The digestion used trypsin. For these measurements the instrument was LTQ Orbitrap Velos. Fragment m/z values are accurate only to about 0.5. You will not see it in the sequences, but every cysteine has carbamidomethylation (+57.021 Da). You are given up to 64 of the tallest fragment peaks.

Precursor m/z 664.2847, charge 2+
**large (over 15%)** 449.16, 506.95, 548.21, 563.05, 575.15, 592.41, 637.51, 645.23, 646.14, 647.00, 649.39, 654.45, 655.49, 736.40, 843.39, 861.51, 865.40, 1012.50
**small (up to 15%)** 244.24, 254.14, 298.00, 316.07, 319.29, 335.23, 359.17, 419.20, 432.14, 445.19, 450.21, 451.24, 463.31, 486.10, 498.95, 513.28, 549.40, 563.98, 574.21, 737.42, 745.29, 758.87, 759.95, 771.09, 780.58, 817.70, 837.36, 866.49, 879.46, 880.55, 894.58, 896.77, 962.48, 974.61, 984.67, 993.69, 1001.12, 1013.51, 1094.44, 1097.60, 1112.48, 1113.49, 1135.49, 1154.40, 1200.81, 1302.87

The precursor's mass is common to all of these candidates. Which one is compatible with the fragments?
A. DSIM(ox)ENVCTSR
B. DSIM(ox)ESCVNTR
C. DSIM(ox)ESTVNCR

Chosen: C (DSIM(ox)ESTVNCR). Counting the matched b and y ions gives 8 for A, 9 for B and 15 for C.

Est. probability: 99%
Fragment annotation:
  335.23 y2
  445.19 b4-H2O
  449.16 y3
  450.21 y3 isotope
  463.31 b4
  506.95 y8(2+)
  548.21 y4
  549.40 y4 isotope
  574.21 b5-H2O
  592.41 b5
  649.39 y5
  736.40 y6
  737.42 y6 isotope
  861.51 b8-H2O
  865.40 y7
  866.49 y7 isotope
  879.46 b8
  1012.50 y8
  1013.51 y8 isotope
  1135.49 b10-H2O